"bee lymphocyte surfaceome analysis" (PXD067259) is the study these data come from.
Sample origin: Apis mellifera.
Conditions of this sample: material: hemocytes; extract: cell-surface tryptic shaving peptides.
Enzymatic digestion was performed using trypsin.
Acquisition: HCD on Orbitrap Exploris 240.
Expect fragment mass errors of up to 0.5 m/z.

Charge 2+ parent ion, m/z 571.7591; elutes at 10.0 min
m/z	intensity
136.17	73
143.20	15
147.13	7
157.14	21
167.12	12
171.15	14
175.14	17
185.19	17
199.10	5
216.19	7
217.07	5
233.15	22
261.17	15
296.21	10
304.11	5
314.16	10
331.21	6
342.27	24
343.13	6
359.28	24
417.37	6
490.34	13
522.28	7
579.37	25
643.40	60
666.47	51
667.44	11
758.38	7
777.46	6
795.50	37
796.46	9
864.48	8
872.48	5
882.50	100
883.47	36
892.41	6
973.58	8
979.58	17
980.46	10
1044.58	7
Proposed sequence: YPSESGYPSR 0.99
Monoisotopic mass: 1141.5040 Da
Protein: Collagen alpha-1(IV) chain isoform X1 (LOC725926, A0A7M7G9D4)
Protein's organism: Apis mellifera
Measured neutral mass: 1141.504 Da
Interpreted peaks: y1 = 175.14, y3 = 359.28, y4 = 522.28, y5 = 579.37, y6 = 666.47, y7 = 795.50, y8 = 882.50, y9 = 979.58, y9++ = 490.34, b2 = 261.17, y1-H2O = 157.14, y3-NH3 = 342.27, y7-H2O = 777.46, y8-H2O = 864.48, b3-NH3 = 331.21, a2 = 233.15, y6 M+1 = 667.44, y7 M+1 = 796.46, y8 M+1 = 883.47, y9 M+1 = 980.46